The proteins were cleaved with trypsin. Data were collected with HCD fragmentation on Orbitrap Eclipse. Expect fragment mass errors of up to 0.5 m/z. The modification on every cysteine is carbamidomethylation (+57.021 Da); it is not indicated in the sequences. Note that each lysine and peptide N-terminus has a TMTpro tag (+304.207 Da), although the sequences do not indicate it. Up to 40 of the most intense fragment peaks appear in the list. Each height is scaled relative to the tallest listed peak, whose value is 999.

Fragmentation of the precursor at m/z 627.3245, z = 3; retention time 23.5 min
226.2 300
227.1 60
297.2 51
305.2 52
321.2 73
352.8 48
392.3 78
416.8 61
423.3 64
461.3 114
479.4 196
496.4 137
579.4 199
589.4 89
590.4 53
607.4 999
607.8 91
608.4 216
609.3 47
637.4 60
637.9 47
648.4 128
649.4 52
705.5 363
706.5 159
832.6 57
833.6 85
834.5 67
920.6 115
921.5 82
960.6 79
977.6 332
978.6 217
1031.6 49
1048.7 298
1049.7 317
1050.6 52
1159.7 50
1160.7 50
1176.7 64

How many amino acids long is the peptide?
It contains 15 residues.

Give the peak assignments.
423.3 = y3; 648.4 = y5; 705.5 = y6; 833.6 = y7; 920.6 = y8; 977.6 = y9; 1048.7 = y10; 1176.7 = y11; 637.4 = y12^2; 392.3 = b1; 479.4 = b2; 607.4 = b3; 832.6 = b5; 960.6 = b7; 305.2 = y2-NH3; 1031.6 = y10-NH3; 1159.7 = y11-NH3; 607.8 = b10-H2O^2; 579.4 = a3 or b9-H2O^2; 649.4 = y5 iso1; 706.5 = y6 iso1; 921.5 = y8 iso1; 978.6 = y9 iso1

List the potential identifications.
SSQPQAGSQGPQTFR
Confidence: 99%

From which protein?
RING-type E3 ubiquitin-protein ligase PPIL2 (PPIL2, Q13356), residues 463 to 477.